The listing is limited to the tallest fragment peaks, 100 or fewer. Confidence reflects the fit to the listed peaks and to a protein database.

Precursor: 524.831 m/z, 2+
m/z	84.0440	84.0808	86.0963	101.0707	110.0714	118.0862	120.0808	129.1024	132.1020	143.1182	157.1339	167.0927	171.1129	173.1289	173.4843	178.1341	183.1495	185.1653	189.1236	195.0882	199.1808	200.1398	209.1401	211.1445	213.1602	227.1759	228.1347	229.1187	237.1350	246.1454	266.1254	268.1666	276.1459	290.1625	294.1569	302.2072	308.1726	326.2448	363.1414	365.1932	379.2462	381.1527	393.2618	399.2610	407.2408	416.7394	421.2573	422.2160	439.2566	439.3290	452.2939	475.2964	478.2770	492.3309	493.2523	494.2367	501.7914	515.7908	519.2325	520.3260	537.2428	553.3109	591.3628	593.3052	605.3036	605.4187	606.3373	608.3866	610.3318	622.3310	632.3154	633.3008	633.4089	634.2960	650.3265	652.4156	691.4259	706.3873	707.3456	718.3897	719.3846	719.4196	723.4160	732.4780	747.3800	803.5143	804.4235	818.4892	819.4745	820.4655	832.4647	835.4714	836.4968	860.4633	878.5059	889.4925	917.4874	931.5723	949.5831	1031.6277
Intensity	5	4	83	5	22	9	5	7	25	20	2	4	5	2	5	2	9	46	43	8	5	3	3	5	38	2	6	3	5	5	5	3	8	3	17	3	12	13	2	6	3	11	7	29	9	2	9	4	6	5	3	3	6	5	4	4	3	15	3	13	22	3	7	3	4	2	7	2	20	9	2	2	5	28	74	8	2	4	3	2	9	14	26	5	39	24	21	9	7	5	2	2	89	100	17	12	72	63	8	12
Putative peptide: VLLLGHVAQV
How sure: very high, 99%
Mods: none; Molecular formula: C49H85N13O12; Theoretical neutral mass: 1047.6441 Da; Cleavages seen: 9 of 9; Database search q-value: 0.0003; Protein: Alpha-N-acetylgalactosaminidase (NAGA, P17050); Residues: 6-15; Protein's organism: Homo sapiens; Observed mass: 1047.647 Da; Order not fixed by the main ion series: none
Explained peaks:
- Imm-Q-NH3, 84.0440
- Imm-L/I, 86.0963
- Imm-Q, 101.0707
- Imm-H, 110.0714
- y1, 118.0862
- a2, 185.1653
- b2, 213.1602
- y2-H2O, 228.1347
- y2-NH3, 229.1187
- y2, 246.1454
- int. GHV, 294.1569
- int. LGH, 308.1726
- b3, 326.2448
- int. GHVA, 365.1932
- int. LGHV, 407.2408
- int. LLGH, 421.2573
- b4, 439.3290
- y9 2+, 475.2964
- y5, 553.3109
- y6-NH3, 593.3052
- a6, 605.4187
- y6, 610.3318
- b6, 633.4089
- y7-NH3, 706.3873
- y7, 723.4160
- b7, 732.4780
- b8, 803.5143
- y8-NH3, 819.4745
- y8, 836.4968
- b9, 931.5723
- y9, 949.5831

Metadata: The sample under study is from Homo sapiens. Experimental condition: run type: fraction series; strain: SK-N-MC expressing HLA-A*02:01; material: cells; health: Ewing sarcoma; treatment: untreated; extract: HLA class I peptides (bb7.2 immunoprecipitation); fraction: 6. The peptides were analyzed without enzymatic digestion. The mass spectrometer was Orbitrap Fusion.